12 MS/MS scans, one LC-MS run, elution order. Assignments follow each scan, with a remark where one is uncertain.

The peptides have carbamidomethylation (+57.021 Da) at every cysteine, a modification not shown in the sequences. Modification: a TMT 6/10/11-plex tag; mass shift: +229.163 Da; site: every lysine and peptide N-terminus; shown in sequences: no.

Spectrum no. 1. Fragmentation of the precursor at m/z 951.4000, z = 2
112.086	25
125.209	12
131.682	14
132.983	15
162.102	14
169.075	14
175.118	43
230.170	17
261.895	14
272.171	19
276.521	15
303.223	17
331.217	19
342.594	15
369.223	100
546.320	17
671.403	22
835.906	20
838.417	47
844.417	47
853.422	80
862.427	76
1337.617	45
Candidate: TPSRHSCSGS(ph)S(ph)PPR 0.25 / TPSRHSCS(ph)GSS(ph)PPR 0.25 / TPSRHS(ph)CSGSS(ph)PPR 0.25 / something else 0.25
The fragments leave the site open.
Assignments (top candidate):
175.118: y1
272.171: y2
369.223: y3
331.217: b1
671.403: b4
303.223: a1
112.086: immonium R-NH3
230.170: intact tag

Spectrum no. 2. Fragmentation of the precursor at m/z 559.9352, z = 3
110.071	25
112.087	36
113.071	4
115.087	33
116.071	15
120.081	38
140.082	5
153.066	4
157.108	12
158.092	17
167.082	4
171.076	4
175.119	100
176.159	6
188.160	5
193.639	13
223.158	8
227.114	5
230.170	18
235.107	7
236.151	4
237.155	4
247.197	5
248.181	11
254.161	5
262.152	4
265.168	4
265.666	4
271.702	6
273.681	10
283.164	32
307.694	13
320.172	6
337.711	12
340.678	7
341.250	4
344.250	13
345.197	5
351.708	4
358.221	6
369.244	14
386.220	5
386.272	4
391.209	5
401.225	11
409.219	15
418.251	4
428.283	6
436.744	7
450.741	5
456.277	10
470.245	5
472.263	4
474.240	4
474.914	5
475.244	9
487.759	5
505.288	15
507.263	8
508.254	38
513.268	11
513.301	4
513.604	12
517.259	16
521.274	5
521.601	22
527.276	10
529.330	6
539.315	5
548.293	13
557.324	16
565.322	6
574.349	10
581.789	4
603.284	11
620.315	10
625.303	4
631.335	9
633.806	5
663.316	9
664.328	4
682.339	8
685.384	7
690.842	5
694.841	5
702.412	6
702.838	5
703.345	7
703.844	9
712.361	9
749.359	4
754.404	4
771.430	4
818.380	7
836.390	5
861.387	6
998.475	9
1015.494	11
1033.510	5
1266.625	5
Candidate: RSTQS(ph)EDFSRR 0.99
Modified residues: phosphorylation on S5
Molecular formula: C62[13C]4H110N22[15N]O26P
Matched intensity: 46%
Taxon: Homo sapiens
Residues whose order the peaks leave open: S5-E6, S9-R10
Assignments:
175.119: y1
418.251: y3
565.322: y4
283.164: y4 2+
340.678: y5 2+
386.272: b1
193.639: b1 2+
237.155: b2 2+
574.349: b3
702.412: b4
351.708: b4 2+
157.108: y1-H2O
158.092: y1-NH3
401.225: y3-NH3
548.293: y4-NH3
663.316: y5-NH3
456.277: b2-NH3
557.324: b3-NH3
685.384: b4-NH3
771.430: b5-H3PO4
386.220: b5-H3PO4 2+
450.741: b6-H3PO4 2+
1015.494: b7-H3PO4
508.254: b7-H3PO4 2+
581.789: b8-H3PO4 2+
625.303: b9-H3PO4 2+
527.276: p-H3PO4 3+
391.209: internal FSR
112.087: immonium R-NH3
120.081: immonium F
230.170: intact tag

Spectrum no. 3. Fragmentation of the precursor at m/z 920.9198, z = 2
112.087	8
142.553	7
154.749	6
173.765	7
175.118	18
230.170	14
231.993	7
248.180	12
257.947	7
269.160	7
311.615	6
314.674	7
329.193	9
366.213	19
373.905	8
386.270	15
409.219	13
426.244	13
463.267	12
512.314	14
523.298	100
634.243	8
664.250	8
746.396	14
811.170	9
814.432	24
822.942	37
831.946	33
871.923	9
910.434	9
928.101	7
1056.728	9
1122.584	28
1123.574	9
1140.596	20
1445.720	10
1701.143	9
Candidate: RGS(ph)SAAASPGS(ph)PPPGR 0.65 / RGSS(ph)AAASPGS(ph)PPPGR 0.20 / RGSSAAAS(ph)PGS(ph)PPPGR 0.10
The fragments leave the site open.
Taxon: Homo sapiens
Assignments (top candidate):
175.118: y1
329.193: y3
426.244: y4
523.298: y5
386.270: b1
910.434: b7
409.219: y4-NH3
746.396: y8-H3PO4
512.314: b3-H3PO4
871.923: p-H3PO4 2+
112.087: immonium R-NH3
230.170: intact tag

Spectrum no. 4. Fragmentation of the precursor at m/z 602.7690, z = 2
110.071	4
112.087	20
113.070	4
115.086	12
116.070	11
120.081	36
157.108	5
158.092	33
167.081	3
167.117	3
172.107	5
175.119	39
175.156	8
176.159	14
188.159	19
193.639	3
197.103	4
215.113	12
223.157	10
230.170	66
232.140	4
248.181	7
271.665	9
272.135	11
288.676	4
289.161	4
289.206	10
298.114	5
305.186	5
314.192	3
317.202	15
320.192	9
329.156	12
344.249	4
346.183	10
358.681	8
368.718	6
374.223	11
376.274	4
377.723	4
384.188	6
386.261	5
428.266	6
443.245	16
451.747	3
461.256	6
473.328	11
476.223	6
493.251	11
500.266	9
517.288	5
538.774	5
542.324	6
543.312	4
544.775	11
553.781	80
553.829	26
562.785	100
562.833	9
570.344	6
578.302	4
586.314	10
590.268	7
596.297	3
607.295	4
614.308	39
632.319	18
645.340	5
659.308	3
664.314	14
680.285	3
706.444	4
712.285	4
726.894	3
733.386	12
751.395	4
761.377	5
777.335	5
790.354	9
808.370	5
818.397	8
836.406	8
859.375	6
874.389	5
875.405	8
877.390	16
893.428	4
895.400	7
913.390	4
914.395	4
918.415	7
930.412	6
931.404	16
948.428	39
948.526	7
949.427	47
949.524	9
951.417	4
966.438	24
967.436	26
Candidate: SGS(ph)GNFGGGR 0.99
Modified residues: phosphorylation on S3
Molecular formula: C43[13C]4H75N15[15N]O19P
Matched intensity: 42%
Residues whose order the peaks leave open: none
Assignments:
175.119: y1
232.140: y2
289.161: y3
346.183: y4
493.251: y5
607.295: y6
664.314: y7
317.202: b1
374.223: b2
712.285: b5
157.108: y1-H2O
158.092: y1-NH3
215.113: y2-NH3
272.135: y3-NH3
329.156: y4-NH3
476.223: y5-NH3
590.268: y6-NH3
790.354: y9-H3PO4
443.245: b3-H3PO4
500.266: b4-H3PO4
614.308: b5-H3PO4
761.377: b6-H3PO4
818.397: b7-H3PO4
289.206: a1
553.781: p-H3PO4 2+
112.087: immonium R-NH3
120.081: immonium F
230.170: intact tag

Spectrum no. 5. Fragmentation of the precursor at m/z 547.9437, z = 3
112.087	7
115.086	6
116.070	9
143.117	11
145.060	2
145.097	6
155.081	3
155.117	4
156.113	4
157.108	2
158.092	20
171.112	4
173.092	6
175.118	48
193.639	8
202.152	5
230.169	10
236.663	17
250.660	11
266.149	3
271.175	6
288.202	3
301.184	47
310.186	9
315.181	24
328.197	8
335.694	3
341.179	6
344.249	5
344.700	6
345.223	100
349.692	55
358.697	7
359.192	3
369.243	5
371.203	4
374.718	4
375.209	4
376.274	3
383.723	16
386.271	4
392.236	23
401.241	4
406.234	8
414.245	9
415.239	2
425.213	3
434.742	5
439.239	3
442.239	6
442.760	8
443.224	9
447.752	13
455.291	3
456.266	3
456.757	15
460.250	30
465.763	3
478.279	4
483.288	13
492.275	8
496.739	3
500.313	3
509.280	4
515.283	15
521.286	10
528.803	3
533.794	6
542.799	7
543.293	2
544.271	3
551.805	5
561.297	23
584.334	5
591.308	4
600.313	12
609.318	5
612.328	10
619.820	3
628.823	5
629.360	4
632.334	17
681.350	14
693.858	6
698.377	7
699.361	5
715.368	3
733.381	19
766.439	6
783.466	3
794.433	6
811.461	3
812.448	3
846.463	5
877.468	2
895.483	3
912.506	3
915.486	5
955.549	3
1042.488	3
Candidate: RNES(ph)LTATDGLR 0.99
Modified residues: phosphorylation on S4
Molecular formula: C61[13C]4H114N20[15N]O26P
Matched intensity: 62%
Taxon: Homo sapiens
Residues whose order the peaks leave open: none
Assignments:
175.118: y1
288.202: y2
345.223: y3
460.250: y4
561.297: y5
632.334: y6
733.381: y7
846.463: y8
386.271: b1
193.639: b1 2+
500.313: b2
250.660: b2 2+
629.360: b3
315.181: b3 2+
157.108: y1-H2O
158.092: y1-NH3
271.175: y2-NH3
328.197: y3-NH3
442.239: y4-H2O
443.224: y4-NH3
544.271: y5-NH3
715.368: y7-H2O
915.486: y9-H3PO4
483.288: b2-NH3
612.328: b3-NH3
698.377: b4-H3PO4
349.692: b4-H3PO4 2+
811.461: b5-H3PO4
406.234: b5-H3PO4 2+
912.506: b6-H3PO4
456.757: b6-H3PO4 2+
496.739: b6-H2O 2+
492.275: b7-H3PO4 2+
542.799: b8-H3PO4 2+
600.313: b9-H3PO4 2+
628.823: b10-H3PO4 2+
515.283: p-H3PO4 3+
143.117: internal GL-CO
145.097: internal TA-CO
155.081: internal TA-H2O
171.112: internal GL
173.092: internal TA
112.087: immonium R-NH3
230.169: intact tag

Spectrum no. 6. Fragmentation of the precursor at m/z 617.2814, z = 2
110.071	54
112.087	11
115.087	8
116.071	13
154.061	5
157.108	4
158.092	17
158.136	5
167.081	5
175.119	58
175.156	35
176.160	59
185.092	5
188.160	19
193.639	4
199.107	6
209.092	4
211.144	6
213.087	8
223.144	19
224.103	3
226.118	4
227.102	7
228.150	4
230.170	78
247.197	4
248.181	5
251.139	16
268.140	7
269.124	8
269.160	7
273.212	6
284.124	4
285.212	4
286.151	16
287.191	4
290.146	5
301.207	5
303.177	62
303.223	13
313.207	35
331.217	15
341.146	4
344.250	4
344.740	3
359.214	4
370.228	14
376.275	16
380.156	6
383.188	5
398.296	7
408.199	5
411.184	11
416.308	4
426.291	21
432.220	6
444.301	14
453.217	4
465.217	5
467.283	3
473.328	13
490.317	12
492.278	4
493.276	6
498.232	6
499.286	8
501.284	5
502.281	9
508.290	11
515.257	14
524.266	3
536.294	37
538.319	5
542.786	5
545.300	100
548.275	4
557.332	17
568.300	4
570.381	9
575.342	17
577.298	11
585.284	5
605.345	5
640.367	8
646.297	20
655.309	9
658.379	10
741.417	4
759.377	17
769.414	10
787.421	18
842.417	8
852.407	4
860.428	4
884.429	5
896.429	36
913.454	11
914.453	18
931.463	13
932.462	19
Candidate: T(ph)LMM(ox)EQR 0.99
Modified residues: phosphorylation on T1 and oxidation on M4
Molecular formula: C44[13C]4H86N12[15N]O18PS2
Matched intensity: 29%
Residues whose order the peaks leave open: none
Assignments:
175.119: y1
303.177: y2
432.220: y3
411.184: b1
524.266: b2
655.309: b3
157.108: y1-H2O
158.092: y1-NH3
286.151: y2-NH3
515.257: y4-CH4SO
646.297: y5-CH4SO
759.377: y6-CH4SO
426.291: b2-H3PO4
557.332: b3-H3PO4
383.188: a1
585.284: p-CH4SO 2+
112.087: immonium R-NH3
230.170: intact tag

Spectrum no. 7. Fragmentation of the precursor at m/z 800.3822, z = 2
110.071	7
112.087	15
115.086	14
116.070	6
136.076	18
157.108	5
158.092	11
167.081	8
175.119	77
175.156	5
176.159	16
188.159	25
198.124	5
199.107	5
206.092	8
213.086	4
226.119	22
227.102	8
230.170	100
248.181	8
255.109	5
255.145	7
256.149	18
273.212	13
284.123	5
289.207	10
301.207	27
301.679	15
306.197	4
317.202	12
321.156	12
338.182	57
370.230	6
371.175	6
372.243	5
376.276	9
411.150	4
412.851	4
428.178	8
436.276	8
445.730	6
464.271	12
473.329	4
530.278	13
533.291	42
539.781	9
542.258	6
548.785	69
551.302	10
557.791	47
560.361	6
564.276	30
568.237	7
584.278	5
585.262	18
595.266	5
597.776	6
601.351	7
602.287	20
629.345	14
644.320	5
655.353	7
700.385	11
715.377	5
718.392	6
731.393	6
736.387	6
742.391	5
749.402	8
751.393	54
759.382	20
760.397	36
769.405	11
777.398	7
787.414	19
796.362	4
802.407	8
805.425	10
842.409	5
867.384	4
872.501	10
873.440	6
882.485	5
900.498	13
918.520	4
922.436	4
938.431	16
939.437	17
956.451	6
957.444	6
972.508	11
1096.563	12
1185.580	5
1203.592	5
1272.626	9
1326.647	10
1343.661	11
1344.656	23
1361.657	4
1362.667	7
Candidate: SSGS(ph)VASLPQSDR 0.98
Modified residues: phosphorylation on S4
Molecular formula: C59[13C]4H108N18[15N]O27P
Matched intensity: 33%
Taxon: Homo sapiens
Residues whose order the peaks leave open: S2-S4, P9-D12
Assignments:
175.119: y1
602.287: y5
715.377: y6
802.407: y7
873.440: y8
972.508: y9
317.202: b1
157.108: y1-H2O
158.092: y1-NH3
584.278: y5-H2O
585.262: y5-NH3
1185.580: y12-H3PO4
530.278: b4-H3PO4
629.345: b5-H3PO4
700.385: b6-H3PO4
787.414: b7-H3PO4
867.384: b7-H2O
900.498: b8-H3PO4
289.207: a1
751.393: p-H3PO4 2+
428.178: internal PQSD
112.087: immonium R-NH3
230.170: intact tag

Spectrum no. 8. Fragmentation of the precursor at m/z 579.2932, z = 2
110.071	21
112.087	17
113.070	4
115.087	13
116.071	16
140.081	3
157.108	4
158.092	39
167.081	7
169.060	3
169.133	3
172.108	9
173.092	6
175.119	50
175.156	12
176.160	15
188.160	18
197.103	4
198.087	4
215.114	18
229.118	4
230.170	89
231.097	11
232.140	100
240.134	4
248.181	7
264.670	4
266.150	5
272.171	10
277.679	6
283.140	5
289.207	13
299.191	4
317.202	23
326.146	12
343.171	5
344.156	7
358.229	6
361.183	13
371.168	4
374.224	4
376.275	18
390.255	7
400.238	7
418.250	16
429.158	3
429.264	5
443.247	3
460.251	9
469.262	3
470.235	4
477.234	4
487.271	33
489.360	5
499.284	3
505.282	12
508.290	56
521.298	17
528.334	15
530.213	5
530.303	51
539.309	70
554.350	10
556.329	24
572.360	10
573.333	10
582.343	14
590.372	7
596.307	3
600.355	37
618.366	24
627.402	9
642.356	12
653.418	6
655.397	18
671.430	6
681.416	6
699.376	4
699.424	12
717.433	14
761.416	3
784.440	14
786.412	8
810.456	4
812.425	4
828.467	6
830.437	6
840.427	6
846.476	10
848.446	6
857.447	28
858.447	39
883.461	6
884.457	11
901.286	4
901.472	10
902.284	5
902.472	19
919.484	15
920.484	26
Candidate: STS(ph)LVEGR 0.98
Modified residues: phosphorylation on S3
Molecular formula: C42[13C]4H82N12[15N]O19P
Matched intensity: 41%
Taxon: Homo sapiens
Residues whose order the peaks leave open: none
Assignments:
175.119: y1
232.140: y2
361.183: y3
460.251: y4
573.333: y5
317.202: b1
418.250: b2
157.108: y1-H2O
158.092: y1-NH3
215.114: y2-NH3
343.171: y3-H2O
344.156: y3-NH3
642.356: y6-H3PO4
400.238: b2-H2O
487.271: b3-H3PO4
600.355: b4-H3PO4
699.424: b5-H3PO4
828.467: b6-H3PO4
289.207: a1
390.255: a2
530.303: p-H3PO4 2+
112.087: immonium R-NH3
230.170: intact tag

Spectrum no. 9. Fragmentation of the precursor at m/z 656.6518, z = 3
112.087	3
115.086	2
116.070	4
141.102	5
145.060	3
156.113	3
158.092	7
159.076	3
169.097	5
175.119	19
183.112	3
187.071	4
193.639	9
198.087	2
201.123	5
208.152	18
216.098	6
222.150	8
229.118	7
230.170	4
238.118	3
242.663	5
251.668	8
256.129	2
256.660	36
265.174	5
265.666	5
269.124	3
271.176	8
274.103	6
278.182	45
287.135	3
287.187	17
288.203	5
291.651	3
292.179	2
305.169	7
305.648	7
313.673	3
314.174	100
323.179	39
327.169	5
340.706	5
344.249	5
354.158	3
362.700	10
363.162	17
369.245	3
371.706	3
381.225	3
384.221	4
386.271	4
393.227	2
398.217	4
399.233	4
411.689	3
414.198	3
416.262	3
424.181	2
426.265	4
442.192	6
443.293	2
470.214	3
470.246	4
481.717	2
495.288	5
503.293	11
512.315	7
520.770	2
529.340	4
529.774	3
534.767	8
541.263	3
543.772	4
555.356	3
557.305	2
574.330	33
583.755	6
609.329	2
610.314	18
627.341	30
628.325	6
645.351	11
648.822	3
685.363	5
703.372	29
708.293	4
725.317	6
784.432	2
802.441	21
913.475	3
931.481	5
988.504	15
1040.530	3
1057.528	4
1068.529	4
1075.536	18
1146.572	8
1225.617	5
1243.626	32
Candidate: RGS(ph)DPASGEVEASQLR 0.99
Modified residues: phosphorylation on S3
Molecular formula: C74[13C]4H132N24[15N]O32P
Matched intensity: 69%
Taxon: Homo sapiens
Residues whose order the peaks leave open: none
Assignments:
175.119: y1
288.203: y2
416.262: y3
503.293: y4
574.330: y5
703.372: y6
802.441: y7
931.481: y8
988.504: y9
1075.536: y10
1146.572: y11
1243.626: y12
386.271: b1
193.639: b1 2+
443.293: b2
222.150: b2 2+
305.648: b3 2+
725.317: b4
363.162: b4 2+
411.689: b5 2+
583.755: b9 2+
158.092: y1-NH3
271.176: y2-NH3
399.233: y3-NH3
557.305: y5-NH3
685.363: y6-H2O
784.432: y7-H2O
913.475: y8-H2O
1057.528: y10-H2O
1225.617: y12-H2O
426.265: b2-NH3
512.315: b3-H3PO4
256.660: b3-H3PO4 2+
627.341: b4-H3PO4
708.293: b4-NH3
314.174: b4-H3PO4 2+
354.158: b4-H2O 2+
362.700: b5-H3PO4 2+
398.217: b6-H3PO4 2+
481.717: b7-H2O 2+
470.246: b8-H3PO4 2+
1068.529: b9-H3PO4
534.767: b9-H3PO4 2+
648.822: b11-H3PO4 2+
141.102: internal PA-CO
145.060: internal SG
159.076: internal AS
169.097: internal PA
187.071: internal GE
198.087: internal SQ-H2O
201.123: internal EV-CO
216.098: internal SQ
229.118: internal EV
238.118: internal PAS-H2O
256.129: internal PAS
269.124: internal ASQ-H2O
274.103: internal SGE
287.135: internal ASQ
442.192: internal PASGE
541.263: internal PASGEV
112.087: immonium R-NH3
230.170: intact tag

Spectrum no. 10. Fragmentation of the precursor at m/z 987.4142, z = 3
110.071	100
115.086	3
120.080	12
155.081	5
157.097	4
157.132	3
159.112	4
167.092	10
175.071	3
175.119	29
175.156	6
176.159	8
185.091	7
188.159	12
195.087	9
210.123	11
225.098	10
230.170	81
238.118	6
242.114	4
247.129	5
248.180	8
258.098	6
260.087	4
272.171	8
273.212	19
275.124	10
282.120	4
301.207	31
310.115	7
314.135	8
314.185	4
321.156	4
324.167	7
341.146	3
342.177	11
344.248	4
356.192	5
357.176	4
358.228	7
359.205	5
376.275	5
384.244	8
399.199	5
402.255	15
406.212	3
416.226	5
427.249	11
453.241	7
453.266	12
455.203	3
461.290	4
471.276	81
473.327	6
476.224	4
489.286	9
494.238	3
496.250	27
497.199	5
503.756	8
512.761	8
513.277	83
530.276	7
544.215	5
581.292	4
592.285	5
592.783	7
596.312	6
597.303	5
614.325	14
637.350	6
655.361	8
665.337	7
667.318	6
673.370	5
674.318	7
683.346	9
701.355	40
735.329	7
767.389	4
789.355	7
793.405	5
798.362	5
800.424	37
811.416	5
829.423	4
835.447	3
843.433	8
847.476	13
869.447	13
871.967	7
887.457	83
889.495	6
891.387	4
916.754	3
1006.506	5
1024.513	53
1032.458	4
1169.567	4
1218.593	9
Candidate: ATSPSS(ph)SVS(ph)GDFDDGHHSVSTPGPSR 0.55 / ATSPSSS(ph)VS(ph)GDFDDGHHSVSTPGPSR 0.20 / ATSPSS(ph)S(ph)VSGDFDDGHHSVSTPGPSR 0.10 / something else 0.15
The fragments leave the site open.
Taxon: Homo sapiens
Assignments (top candidate):
175.119: y1
359.205: y3
416.226: y4
513.277: y5
614.325: y6
701.355: y7
800.424: y8
887.457: y9
1024.513: y10
512.761: y10 2+
581.292: y11 2+
1218.593: y12
667.318: y13 2+
798.362: y15 2+
301.207: b1
402.255: b2
489.286: b3
673.370: b5
342.177: y3-NH3
399.199: y4-NH3
496.250: y5-NH3
596.312: y6-H2O
597.303: y6-NH3
683.346: y7-H2O
869.447: y9-H2O
1006.506: y10-H2O
503.756: y10-H2O 2+
789.355: y15-H2O 2+
384.244: b2-H2O
471.276: b3-H2O
655.361: b5-H2O
829.423: b7-H3PO4
273.212: a1
461.290: a3
155.081: internal PG
157.097: internal SP-CO
167.092: internal GH-CO
185.091: internal SP
195.087: internal GH
225.098: internal HS
242.114: internal GPS
247.129: internal HH-CO
275.124: internal HH
310.115: internal DGH
324.167: internal HSV
110.071: immonium H
120.080: immonium F
230.170: intact tag

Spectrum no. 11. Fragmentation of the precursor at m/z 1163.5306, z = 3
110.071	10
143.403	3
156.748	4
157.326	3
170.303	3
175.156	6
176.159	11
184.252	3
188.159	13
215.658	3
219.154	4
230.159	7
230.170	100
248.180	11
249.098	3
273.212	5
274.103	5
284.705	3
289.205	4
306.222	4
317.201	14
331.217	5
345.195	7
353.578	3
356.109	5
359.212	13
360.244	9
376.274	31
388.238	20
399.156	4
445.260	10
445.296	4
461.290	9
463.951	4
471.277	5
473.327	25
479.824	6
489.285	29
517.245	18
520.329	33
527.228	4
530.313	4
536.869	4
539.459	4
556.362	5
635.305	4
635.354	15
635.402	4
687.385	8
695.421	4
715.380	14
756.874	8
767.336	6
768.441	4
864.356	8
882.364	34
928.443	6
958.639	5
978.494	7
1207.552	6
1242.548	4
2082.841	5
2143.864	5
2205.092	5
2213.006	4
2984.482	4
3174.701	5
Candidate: SATPEPVTDNRDVEDMELS(ph)DVEDDGSK 0.90
Modified residues: phosphorylation on S19
Molecular formula: C134[13C]8H229N34[15N]2O61PS
Matched intensity: 49%
Taxon: Homo sapiens
Residues whose order the peaks leave open: P4-E5, P6-D12, V13-D15, M16-D20, V21-D23, G25-S26
Assignments:
376.274: y1
520.329: y3
635.354: y4
978.494: y7
317.201: b1
388.238: b2
489.285: b3
715.380: b5
756.874: b12 2+
928.443: b15 2+
445.296: y2-H2O
471.277: b3-H2O
289.205: a1
360.244: a2
461.290: a3
687.385: a5
230.170: intact tag

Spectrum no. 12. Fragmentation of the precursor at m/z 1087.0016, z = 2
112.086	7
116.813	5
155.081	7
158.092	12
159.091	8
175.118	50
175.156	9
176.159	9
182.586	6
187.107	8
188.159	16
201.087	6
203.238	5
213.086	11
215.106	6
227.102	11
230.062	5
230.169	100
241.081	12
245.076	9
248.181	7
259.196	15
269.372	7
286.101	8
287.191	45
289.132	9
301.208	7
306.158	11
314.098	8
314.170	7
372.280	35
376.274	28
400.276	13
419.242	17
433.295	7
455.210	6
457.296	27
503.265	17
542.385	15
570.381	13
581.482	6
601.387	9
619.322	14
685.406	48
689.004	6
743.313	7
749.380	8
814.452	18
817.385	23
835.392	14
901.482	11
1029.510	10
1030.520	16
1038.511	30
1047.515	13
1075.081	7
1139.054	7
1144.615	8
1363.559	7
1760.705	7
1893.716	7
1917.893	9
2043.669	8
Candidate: GIGLDESELDS(ph)EAELMR 0.98
Modified residues: phosphorylation on S11
Molecular formula: C84[13C]4H147N21[15N]O37PS
Matched intensity: 58%
Taxon: Homo sapiens
Residues whose order the peaks leave open: L9-E12, A13-E14
Assignments:
175.118: y1
306.158: y2
419.242: y3
619.322: y5
287.191: b1
400.276: b2
457.296: b3
570.381: b4
685.406: b5
814.452: b6
901.482: b7
1030.520: b8
158.092: y1-NH3
289.132: y2-NH3
817.385: y7-H3PO4
259.196: a1
372.280: a2
542.385: a4
201.087: internal EA
245.076: internal DE
314.170: internal AEL
112.086: immonium R-NH3
230.169: intact tag

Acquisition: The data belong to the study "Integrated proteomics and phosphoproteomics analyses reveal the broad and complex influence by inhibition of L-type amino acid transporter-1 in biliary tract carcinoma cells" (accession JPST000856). The sample was sourced from Homo sapiens. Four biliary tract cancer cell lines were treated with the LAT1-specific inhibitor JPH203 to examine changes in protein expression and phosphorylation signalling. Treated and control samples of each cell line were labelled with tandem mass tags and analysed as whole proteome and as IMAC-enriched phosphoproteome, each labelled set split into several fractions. Recorded for this sample: strain: KKU-213; material: biliary tract cancer cells; extract: IMAC phosphopeptide enrichment. Cleavage enzyme: trypsin. Spectra from Q Exactive.